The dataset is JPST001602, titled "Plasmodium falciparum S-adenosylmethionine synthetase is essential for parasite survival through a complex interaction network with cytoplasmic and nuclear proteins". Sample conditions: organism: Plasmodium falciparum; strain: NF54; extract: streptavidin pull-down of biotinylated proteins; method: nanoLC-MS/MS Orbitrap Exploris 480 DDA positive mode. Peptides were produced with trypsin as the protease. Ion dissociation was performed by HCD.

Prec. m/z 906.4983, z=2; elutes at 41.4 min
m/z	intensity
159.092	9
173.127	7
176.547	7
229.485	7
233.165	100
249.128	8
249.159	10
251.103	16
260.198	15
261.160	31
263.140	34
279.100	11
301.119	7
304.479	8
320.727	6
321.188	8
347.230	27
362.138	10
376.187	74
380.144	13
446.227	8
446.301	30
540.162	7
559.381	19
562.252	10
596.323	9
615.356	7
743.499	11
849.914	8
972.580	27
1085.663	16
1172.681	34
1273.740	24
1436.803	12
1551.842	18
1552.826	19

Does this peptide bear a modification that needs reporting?
No, there is none to report.

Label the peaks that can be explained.
a2 = 233.165; DY-CO internal = 251.103; y2 = 260.198; b2 = 261.160; DY internal = 279.100; y3 = 347.230; DYT-H2O internal = 362.138; b3 = 376.187; DYT internal = 380.144; y4 = 446.301; y5 = 559.381; y7 = 743.499; y9 = 972.580; y10 = 1085.663; y11 = 1172.681; y12 = 1273.740; y13 = 1436.803; y14 = 1551.842

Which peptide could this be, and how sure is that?
FIDYTSLNDALIVSIK, probability 0.99

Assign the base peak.
What appears at m/z 233.165 is a2, namely the first 2 residues (FI), charge 1+, minus CO.